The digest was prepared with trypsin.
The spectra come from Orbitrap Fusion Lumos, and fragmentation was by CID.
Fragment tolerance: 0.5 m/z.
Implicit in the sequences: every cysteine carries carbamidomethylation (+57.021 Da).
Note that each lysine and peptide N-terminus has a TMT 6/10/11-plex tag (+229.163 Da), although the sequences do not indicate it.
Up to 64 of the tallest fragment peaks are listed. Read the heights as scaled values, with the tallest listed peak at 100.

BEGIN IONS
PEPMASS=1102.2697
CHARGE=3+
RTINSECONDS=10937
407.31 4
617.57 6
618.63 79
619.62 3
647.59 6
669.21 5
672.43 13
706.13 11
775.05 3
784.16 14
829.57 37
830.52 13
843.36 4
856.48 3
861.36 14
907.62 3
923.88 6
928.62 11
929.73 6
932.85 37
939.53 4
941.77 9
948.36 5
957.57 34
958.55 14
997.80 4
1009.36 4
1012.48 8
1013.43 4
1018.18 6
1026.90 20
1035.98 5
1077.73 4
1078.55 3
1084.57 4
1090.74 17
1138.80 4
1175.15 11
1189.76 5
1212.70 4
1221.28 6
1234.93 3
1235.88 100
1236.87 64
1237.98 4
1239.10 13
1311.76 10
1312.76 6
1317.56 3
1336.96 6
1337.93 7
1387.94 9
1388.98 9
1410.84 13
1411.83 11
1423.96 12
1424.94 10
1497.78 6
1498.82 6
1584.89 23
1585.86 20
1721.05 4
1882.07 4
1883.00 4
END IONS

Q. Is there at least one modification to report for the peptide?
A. No, none.

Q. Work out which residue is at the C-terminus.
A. Residue: lysine (K).

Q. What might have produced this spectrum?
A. SPEEPSTPGTVVSSPSISTPPIVPDIQK (prob. 0.99)

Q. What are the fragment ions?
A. 617.57 -> y3, 618.63 -> y9(2+), 669.21 -> y10(2+), 672.43 -> b4, 706.13 -> b12(2+), 784.16 -> b14-18(2+), 829.57 -> y5, 830.52 -> y5+i, 856.48 -> b6, 861.36 -> y14(2+), 928.62 -> y6, 929.73 -> y6+i, 932.85 -> b17-18(2+), 941.77 -> b17(2+), 948.36 -> y16(2+), 957.57 -> b7, 958.55 -> b7+i, 997.80 -> y17(2+), 1138.80 -> y8, 1175.15 -> y21(2+), 1212.70 -> b10, 1235.88 -> y9, 1236.87 -> y9+i, 1239.10 -> b23(2+), 1311.76 -> b11, 1312.76 -> b11+i, 1317.56 -> y24(2+), 1336.96 -> y10, 1410.84 -> b12, 1411.83 -> b12+i, 1423.96 -> y11, 1424.94 -> y11+i, 1497.78 -> b13, 1498.82 -> b13+i, 1584.89 -> b14, 1585.86 -> b14+i, 1721.05 -> y14, 1882.07 -> b17, 1883.00 -> b17+i

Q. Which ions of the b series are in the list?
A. b4, b6, b7, b10, b11, b12, b13, b14, b17 and b23.